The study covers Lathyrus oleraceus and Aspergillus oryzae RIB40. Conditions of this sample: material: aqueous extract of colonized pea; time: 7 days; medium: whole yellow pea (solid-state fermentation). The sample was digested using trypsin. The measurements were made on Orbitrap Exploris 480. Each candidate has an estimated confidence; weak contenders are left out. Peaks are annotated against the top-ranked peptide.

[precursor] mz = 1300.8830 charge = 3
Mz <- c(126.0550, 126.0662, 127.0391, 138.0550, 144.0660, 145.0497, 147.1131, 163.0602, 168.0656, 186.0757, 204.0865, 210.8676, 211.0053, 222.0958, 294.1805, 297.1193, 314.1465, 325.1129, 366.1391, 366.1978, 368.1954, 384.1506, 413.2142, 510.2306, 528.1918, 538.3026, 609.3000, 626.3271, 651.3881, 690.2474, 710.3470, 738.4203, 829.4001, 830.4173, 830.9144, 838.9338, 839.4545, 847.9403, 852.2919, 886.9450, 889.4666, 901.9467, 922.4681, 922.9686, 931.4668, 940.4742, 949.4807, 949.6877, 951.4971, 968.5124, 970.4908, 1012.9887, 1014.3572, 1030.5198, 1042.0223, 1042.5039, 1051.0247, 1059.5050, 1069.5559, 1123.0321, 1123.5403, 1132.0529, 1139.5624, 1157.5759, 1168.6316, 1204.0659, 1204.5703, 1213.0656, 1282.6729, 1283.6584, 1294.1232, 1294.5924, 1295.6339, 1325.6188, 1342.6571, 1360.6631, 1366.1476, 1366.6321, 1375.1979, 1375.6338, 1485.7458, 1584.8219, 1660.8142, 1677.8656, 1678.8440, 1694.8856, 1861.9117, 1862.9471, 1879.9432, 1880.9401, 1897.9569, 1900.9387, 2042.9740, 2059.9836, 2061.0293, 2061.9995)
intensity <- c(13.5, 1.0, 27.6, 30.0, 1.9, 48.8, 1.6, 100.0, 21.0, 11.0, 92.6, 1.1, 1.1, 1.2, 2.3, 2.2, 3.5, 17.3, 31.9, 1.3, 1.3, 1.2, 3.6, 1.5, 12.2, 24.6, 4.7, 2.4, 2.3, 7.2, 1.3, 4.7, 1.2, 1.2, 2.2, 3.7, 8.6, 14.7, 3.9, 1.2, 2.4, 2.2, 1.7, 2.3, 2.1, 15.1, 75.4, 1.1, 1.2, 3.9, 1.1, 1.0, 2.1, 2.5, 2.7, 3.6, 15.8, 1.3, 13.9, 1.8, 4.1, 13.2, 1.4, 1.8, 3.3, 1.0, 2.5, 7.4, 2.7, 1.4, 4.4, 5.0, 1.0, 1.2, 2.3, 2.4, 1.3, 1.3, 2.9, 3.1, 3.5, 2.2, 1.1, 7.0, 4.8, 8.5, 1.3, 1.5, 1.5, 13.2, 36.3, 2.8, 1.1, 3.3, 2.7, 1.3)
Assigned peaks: 147.11: y(1) +K, 294.18: y(2) +F, 538.30: y(4) +PF, 651.39: y(5) +L, 738.42: y(6) +S, 968.51: y(8) +ET, 1069.56: y(9) +T, 1168.63: y(10) +V, 1282.67: y(11) +N, 314.15: b(3) +QGQ, 413.21: b(4) +V, 626.33: b(6) +NV, 1157.58: b(11), 297.12: b(3)-NH3, 510.23: b(5)-NH3, 609.30: b(6)-NH3, 710.35: b(7)-NH3, 1139.56: b(11)-H2O, 138.06: oxonium HexNAc fragment, 144.07: oxonium HexNAc fragment, 168.07: oxonium HexNAc-2H2O, 186.08: oxonium HexNAc-H2O, 204.09: oxonium HexNAc, 366.14: oxonium HexHexNAc, 528.19: oxonium Hex2HexNAc, 847.94: Y0++, 949.48: Y1++, 1051.02: Y2++, 1132.05: Y3++, 1213.07: Y4++, 1694.89: Y0, 1897.96: Y1
Candidate: QGQVNVTETSLPFFK carrying about 2206 Da of N-glycan of unsettled composition
Match confidence: strong, 90%
Measured neutral mass: 3899.627 Da